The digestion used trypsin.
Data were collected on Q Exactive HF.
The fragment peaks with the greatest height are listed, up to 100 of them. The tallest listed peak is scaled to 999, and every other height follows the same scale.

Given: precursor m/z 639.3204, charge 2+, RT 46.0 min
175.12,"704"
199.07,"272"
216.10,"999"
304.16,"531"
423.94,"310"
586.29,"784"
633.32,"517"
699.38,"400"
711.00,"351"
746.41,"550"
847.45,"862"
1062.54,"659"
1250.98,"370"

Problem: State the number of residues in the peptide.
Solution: 11 residues in total.

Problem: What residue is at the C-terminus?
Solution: That is arginine (R).

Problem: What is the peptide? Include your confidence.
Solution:
  SQSQTLSIEER: 0.99

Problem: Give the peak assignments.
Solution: 175.12 -> y1, 199.07 -> b2-NH3, 216.10 -> b2, 304.16 -> y2, 633.32 -> y5, 746.41 -> y6, 847.45 -> y7, 1062.54 -> y9

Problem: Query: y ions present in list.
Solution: y1, y2, y5, y6, y7 and y9.